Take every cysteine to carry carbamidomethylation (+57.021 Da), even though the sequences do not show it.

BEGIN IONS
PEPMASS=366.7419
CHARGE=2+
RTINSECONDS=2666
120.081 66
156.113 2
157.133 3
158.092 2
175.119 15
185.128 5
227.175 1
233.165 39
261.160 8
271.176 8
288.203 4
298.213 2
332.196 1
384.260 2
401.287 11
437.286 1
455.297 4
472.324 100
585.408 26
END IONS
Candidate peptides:
1) FLALLR: likely
2) FLAILR: long shot
3) FIALLR: long shot
These differ only by I and L, which have the same mass.
Precursor neutral mass: 731.469 Da
Assignments for the leading candidate:
| m/z | ion |
|---|---|
| 120.081 | immonium F |
| 157.133 | internal-LA-CO |
| 158.092 | y1-NH3 |
| 175.119 | y1 |
| 185.128 | internal-LA |
| 227.175 | internal-LL |
| 233.165 | a2 |
| 261.160 | b2 |
| 271.176 | y2-NH3 |
| 288.203 | y2 |
| 298.213 | internal-LAL |
| 332.196 | b3 |
| 384.260 | y3-NH3 |
| 401.287 | y3 |
| 455.297 | y4-NH3 |
| 472.324 | y4 |
| 585.408 | y5 |

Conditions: Sample species: Homo sapiens. MS2 fragmentation method: HCD.